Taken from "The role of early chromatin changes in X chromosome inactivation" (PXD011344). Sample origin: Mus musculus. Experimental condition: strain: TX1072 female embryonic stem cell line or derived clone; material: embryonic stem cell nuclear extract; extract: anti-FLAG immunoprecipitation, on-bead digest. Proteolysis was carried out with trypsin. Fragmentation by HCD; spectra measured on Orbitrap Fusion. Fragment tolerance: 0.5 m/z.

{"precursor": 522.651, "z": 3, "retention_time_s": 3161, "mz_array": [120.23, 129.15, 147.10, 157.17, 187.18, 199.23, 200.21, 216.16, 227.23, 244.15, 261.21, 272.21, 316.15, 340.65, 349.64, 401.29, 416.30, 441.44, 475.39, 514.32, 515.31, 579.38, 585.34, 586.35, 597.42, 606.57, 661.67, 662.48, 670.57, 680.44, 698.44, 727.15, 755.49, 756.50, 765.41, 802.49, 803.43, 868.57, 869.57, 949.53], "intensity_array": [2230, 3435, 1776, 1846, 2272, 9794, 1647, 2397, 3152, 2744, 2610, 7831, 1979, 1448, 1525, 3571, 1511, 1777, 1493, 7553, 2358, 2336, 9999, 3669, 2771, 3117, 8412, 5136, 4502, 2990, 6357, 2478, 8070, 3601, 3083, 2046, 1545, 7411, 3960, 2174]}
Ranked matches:
1. KALAGGVTLGLAIEPR, very strong
Modifications: none | Formula: C70H124N20O20 | Calculated mass: 1564.9301 Da | Matched intensity: 50% | Bond coverage: 7 of 15 | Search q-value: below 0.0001 | Neutral mass: 1564.931 Da | Residues the ladder does not order: K1-G5, G6-V7, T8-L9, G10-L11, P15-R16
Explained peaks: 157.17 is y1-H2O or b3 2+; 272.21 is y2; 349.64 is b8 2+ or y6 2+; 401.29 is y3; 441.44 is b5; 514.32 is y4; 515.31 is y4 13C; 579.38 is b7-H2O; 585.34 is y5; 586.35 is y5 13C; 597.42 is b7; 680.44 is y6-H2O or b8-H2O; 698.44 is y6 or b8; 755.49 is y7; 756.50 is y7 13C; 868.57 is y8 or b10